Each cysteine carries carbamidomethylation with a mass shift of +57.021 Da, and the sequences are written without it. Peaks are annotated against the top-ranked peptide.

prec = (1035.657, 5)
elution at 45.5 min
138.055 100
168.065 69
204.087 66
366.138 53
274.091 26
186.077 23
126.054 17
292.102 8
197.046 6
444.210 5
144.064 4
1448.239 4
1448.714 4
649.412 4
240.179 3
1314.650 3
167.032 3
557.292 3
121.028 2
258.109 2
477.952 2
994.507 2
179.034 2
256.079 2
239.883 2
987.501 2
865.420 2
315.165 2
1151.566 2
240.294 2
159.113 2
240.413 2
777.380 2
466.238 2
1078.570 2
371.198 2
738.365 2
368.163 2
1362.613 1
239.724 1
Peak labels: none
Proposed peptides: no peptide assigned

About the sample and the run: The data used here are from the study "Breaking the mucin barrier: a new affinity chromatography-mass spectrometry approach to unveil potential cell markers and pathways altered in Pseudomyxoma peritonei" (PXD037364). Species in the dataset: Homo sapiens and Trypanosoma cruzi cruzi. enzyme=trypsin. Mass spectrometer: TripleTOF 6600.